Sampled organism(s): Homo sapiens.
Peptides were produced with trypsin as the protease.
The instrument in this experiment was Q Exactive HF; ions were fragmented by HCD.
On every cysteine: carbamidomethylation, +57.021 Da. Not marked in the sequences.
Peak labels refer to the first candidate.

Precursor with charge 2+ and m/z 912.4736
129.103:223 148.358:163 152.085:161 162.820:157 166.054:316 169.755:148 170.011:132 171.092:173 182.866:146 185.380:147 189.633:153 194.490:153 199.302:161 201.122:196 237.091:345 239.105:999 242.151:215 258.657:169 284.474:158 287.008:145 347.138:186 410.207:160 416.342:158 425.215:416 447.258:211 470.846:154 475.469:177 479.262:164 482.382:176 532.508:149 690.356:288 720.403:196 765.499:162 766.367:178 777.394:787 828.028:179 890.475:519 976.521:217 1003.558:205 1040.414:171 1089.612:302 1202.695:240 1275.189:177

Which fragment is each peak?
y1	166.054
y2	237.091
b4	479.262
b6	720.403
b8	976.521
b9	1089.612
b10	1202.695
y3-H2O	347.138

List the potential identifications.
- HLEVLQQQLLQEQAM[Oxidation] (99%)